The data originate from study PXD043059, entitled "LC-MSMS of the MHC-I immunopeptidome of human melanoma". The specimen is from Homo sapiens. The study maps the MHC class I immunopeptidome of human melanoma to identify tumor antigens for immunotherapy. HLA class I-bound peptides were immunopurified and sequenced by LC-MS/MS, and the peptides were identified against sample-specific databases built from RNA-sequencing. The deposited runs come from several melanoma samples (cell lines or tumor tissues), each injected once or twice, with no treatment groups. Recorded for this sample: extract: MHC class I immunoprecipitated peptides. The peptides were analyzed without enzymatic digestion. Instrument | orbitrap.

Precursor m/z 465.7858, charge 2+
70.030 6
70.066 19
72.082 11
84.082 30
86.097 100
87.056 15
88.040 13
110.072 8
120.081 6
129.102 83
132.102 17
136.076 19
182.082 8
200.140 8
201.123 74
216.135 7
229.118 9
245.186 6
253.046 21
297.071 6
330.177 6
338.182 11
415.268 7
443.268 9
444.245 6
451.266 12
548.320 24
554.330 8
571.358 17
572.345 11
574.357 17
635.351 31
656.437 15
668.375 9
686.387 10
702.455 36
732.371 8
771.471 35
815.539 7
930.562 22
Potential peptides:
1) DLKSKNIL (low, 50%)
2) DIKSKNIL (low, 50%)
Mass alone cannot separate the I and L versions.
Measured neutral mass: 929.557 Da
Ions assigned for the first candidate:
132.102 → y1
245.186 → y2
574.357 → y5
702.455 → y6
815.539 → y7
229.118 → b2
444.245 → b4
572.345 → b5
686.387 → b6
554.330 → b5-H2O
668.375 → b6-H2O
88.040 → a1
201.123 → a2
930.562 → precursor
216.135 → internal KS
330.177 → internal SKN
84.082 → immonium K-NH3
86.097 → immonium L/I
87.056 → immonium N